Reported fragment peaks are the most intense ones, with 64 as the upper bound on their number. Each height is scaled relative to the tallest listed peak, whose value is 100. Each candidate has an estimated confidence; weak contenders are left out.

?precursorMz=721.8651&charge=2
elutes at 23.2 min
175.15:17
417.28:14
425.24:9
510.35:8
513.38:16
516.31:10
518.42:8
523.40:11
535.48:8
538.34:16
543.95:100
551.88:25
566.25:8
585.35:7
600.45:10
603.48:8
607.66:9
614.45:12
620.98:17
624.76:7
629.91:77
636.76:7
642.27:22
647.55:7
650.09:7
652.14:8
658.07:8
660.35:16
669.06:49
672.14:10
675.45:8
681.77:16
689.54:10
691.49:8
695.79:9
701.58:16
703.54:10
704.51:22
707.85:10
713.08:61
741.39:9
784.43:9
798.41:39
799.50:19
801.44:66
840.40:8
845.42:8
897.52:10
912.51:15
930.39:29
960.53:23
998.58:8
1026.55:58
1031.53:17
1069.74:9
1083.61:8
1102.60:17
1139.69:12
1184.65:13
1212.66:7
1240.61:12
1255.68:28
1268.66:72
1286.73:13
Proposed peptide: AVADREPTGELER 99%
Mods: none
Theoretical neutral mass: 1441.7161 Da
Precursor error: -0.3 ppm
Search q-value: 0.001
Observed mass: 1441.716 Da
Order not fixed by the main ion series: A1-V2, A3-D4
Peak annotations:
175.15:17 "y1"
417.28:14 "y3"
425.24:9 "unknown"
510.35:8 "unknown"
513.38:16 "b5"
516.31:10 "unknown"
518.42:8 "unknown"
523.40:11 "unknown"
535.48:8 "unknown"
538.34:16 "unknown"
543.95:100 "y9++"
551.88:25 "unknown"
566.25:8 "unknown"
585.35:7 "y5-H2O"
600.45:10 "unknown"
603.48:8 "y5"
607.66:9 "unknown"
614.45:12 "unknown"
620.98:17 "unknown"
624.76:7 "unknown"
629.91:77 "unknown"
636.76:7 "y11++"
642.27:22 "b6"
647.55:7 "unknown"
650.09:7 "unknown"
652.14:8 "unknown"
658.07:8 "unknown"
660.35:16 "unknown"
669.06:49 "unknown"
672.14:10 "unknown"
675.45:8 "unknown"
681.77:16 "unknown"
689.54:10 "unknown"
691.49:8 "unknown"
695.79:9 "unknown"
701.58:16 "unknown"
703.54:10 "unknown"
704.51:22 "y6"
707.85:10 "unknown"
713.08:61 "precursor-H2O++"
741.39:9 "unknown"
784.43:9 "y7-NH3"
798.41:39 "unknown"
799.50:19 "unknown"
801.44:66 "y7"
840.40:8 "b8"
845.42:8 "unknown"
897.52:10 "b9"
912.51:15 "y8-H2O"
930.39:29 "y8"
960.53:23 "unknown"
998.58:8 "unknown"
1026.55:58 "b10"
1031.53:17 "unknown"
1069.74:9 "unknown"
1083.61:8 "unknown"
1102.60:17 "unknown"
1139.69:12 "b11"
1184.65:13 "y10-NH3"
1212.66:7 "unknown"
1240.61:12 "unknown"
1255.68:28 "y11-NH3"
1268.66:72 "b12"
1286.73:13 "unknown"

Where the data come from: Conditions of this sample: run type: fraction series; organism: Candidatus Nanohaloarchaeum antarcticus with Halorubrum lacusprofundi (enrichment co-culture); material: cells (whole cell protein extract); extract: SDS-PAGE gel slice, in-gel trypsin digest; fraction: gel slice below 52 kDa. Digestion of the proteins employed trypsin. Acquisition instrument: Orbitrap Fusion Lumos. The fragment scans are low resolution (about ±0.5 m/z).